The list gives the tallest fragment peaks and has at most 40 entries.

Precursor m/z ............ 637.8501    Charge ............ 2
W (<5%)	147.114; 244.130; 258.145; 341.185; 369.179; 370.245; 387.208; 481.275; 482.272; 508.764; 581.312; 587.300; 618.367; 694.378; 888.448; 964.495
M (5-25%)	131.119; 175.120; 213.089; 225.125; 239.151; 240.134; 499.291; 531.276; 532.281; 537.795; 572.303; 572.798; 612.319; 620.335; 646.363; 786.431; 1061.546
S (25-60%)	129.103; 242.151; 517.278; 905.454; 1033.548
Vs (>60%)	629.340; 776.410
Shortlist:
#1 LQKEFPSGNVR	0.99
Modified residues: none
Chemical formula: C56H91N17O17
Calculated monoisotopic mass: 1273.6779 Da
Precursor error: +6.1 ppm
Share of listed intensity explained: 71%
Bonds covered: 7 of 10
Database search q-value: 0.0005
Protein match: Glycerol-3-phosphate dehydrogenase (DEACI_1302, A0A8S0W7E1)
Residues: 139-149
Residues whose order the peaks leave open: S7-V10
Ions assigned:
  175.120 y1+
  225.125 b2-NH3+
  240.134 internal-KE-H2O
  242.151 b2+
  258.145 internal-KE
  370.245 b3+
  481.275 b4-H2O+
  499.291 b4+
  508.764 y9-NH3++
  517.278 y9++
  532.281 y5+
  572.303 y10-H2O++
  572.798 y10-NH3++
  581.312 y10++
  612.319 y6-NH3+
  618.367 a5+
  629.340 y6+
  646.363 b5+
  776.410 y7+
  905.454 y8+
  1033.548 y9+

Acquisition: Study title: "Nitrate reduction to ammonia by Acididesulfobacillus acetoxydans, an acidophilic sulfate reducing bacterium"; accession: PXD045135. Organism(s): Acididesulfobacillus acetoxydans. Cells sonicated, proteins reduced, alkylated, captured by protein aggregation capture, trypsin digested, C8 cleanup; nanoLC EASY-nLC1000 C18 50 min gradient, Orbitrap Exploris 480 DDA, MaxQuant LFQ. The proteins underwent trypsin digestion. Setup: Orbitrap Exploris 480, HCD.